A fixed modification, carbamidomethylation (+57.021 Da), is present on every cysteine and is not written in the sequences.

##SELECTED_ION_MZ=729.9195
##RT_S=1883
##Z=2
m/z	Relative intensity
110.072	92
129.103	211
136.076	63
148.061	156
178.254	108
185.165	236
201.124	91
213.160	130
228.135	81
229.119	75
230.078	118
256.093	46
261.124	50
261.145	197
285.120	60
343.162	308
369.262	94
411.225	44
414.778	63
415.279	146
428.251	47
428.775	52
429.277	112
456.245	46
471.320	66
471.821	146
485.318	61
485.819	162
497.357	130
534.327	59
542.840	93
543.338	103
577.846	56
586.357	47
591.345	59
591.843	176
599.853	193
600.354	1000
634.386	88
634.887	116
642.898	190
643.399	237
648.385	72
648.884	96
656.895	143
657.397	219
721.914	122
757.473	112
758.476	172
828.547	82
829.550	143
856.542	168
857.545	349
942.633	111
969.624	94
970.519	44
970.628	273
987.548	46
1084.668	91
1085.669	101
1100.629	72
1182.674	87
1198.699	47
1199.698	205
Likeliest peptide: LVRKPYVLNDLE
Confidence in the match: high
Molecular formula: C67H111N17O19
Calculated mass: 1457.8242 Da
Precursor error: +0.2 ppm
Intensity explained: 26%
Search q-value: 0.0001
From protein: Nucleolar protein 16 (NOP16, Q9Y3C1)
Peak annotations:
| m/z | ion |
|---|---|
| 148.061 | y1 |
| 261.145 | y2 |
| 213.160 | b2 |
| 369.262 | b3 |
| 497.357 | b4 |
| 757.473 | b6 |
| 856.542 | b7 |
| 428.775 | b7(2+) |
| 969.624 | b8 |
| 485.318 | b8(2+) |
| 1198.699 | b10 |
| 599.853 | b10(2+) |
| 185.165 | a2 |
| 828.547 | a7 |
| 343.162 | internal LND |
| 456.245 | internal LNDL |
| 136.076 | immonium Y |

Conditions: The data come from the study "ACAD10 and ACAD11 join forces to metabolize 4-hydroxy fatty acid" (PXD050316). The specimen is from Homo sapiens. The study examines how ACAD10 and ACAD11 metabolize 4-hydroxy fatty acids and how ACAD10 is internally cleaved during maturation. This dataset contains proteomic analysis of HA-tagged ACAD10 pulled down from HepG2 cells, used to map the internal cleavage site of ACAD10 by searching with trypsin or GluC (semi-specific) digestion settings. Recorded for this sample: material: cell lysate affinity pull-down; extract: anti-HA pull-down. Enzyme: Glu-C. Acquired on Orbitrap Fusion Lumos with HCD.